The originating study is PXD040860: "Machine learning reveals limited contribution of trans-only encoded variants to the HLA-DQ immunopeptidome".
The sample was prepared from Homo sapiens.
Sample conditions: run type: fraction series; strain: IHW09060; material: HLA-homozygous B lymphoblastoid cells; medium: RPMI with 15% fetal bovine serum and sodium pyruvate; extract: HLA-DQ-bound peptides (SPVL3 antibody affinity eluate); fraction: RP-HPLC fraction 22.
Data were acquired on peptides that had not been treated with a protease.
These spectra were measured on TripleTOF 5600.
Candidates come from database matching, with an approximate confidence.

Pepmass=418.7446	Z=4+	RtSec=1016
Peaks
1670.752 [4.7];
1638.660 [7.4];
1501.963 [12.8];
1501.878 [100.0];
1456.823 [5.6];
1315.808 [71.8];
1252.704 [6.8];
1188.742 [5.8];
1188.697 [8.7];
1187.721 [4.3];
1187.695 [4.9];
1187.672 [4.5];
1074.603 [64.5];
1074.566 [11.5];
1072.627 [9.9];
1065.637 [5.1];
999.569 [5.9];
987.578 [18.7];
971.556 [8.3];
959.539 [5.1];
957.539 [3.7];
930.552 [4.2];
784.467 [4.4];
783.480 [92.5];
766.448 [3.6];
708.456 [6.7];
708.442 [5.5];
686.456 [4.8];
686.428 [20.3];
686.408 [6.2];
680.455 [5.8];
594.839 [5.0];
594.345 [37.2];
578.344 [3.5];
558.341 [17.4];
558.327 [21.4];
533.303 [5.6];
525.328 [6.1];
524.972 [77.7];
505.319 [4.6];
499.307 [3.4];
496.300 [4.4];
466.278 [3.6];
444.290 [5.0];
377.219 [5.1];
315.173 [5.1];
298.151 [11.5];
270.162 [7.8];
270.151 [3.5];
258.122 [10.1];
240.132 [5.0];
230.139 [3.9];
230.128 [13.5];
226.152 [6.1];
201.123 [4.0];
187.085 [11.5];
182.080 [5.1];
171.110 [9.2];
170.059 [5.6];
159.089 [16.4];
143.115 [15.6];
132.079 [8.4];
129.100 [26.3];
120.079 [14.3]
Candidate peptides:
#1 VAWKLSGFPKNRVIG, uncertain
#2 VAWKISGFPKNRVIG, uncertain
I/L variants: identical fragment masses.
Precursor neutral mass: 1670.949 Da
Peak assignments, assuming the first: Imm-F (120.079); a2 (143.115); Imm-W (159.089); b2 (171.110); internal LS (201.123); internal PK (226.152); internal AW-CO (230.128); internal AW (258.122); y4 (444.290); internal PKNR (496.300); internal AWKL (499.307); y14 3+ (524.972); y5 (558.341); y11 2+ (594.345); y11 2+ isotope (594.839); y6 (686.428); internal PKNRVI (708.456); y7-NH3 (766.448); y7 (783.480); y8 (930.552); y9 (987.578); y10 (1074.603); y11 (1187.695); y12 (1315.808); y13 (1501.878)